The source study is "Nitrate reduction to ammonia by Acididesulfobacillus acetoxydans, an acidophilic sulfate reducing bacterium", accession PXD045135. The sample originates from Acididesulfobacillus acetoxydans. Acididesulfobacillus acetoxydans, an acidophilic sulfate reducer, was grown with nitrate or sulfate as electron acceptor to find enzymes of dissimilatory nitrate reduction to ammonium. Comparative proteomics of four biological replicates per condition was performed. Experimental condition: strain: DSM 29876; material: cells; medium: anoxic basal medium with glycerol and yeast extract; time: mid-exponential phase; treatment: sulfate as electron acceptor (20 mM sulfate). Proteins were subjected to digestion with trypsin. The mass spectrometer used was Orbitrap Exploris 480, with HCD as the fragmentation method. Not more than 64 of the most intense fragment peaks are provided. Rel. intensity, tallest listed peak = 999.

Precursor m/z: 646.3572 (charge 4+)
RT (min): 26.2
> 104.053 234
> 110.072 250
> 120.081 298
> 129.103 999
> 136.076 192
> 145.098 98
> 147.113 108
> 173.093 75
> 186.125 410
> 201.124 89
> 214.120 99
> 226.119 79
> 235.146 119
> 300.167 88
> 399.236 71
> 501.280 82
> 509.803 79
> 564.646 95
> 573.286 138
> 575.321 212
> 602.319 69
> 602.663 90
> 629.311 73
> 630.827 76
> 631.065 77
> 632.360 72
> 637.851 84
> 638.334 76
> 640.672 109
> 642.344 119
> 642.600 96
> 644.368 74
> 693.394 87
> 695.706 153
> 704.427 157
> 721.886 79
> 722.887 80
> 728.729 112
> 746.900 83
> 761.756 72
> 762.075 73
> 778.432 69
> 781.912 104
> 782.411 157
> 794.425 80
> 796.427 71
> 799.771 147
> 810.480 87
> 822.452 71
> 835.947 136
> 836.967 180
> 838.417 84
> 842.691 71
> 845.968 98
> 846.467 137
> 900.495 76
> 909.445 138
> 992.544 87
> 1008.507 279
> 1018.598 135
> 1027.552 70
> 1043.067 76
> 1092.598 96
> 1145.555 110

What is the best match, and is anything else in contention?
{"GKNVVTANKDLLALHGEELFNTAK": 0.99}

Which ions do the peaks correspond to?
110.072  imm(H)
120.081  imm(F)
129.103  y1-H2O
147.113  y1
186.125  b2
201.124  y2-NH3
300.167  b3
399.236  b4
573.286  y10^2
638.334  y17^3
693.394  y6
695.706  y19^3
721.886  y13^2
728.729  y20^3
761.756  y21^3
778.432  y14^2
799.771  y22^3
835.947  y15^2
992.544  y18^2
1008.507  y9
1027.552  b10
1043.067  y19^2
1092.598  y20^2
1145.555  y10

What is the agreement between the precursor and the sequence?
The theoretical value, m/z 646.3539, yields a relative error of +5.1 ppm.

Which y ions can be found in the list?
y1, y6, y9, y10, y13, y14, y15, y17, y18, y19, y20, y21 and y22.

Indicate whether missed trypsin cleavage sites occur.
2; cleavage was missed after K2 and K9.

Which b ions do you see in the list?
b2, b3, b4 and b10.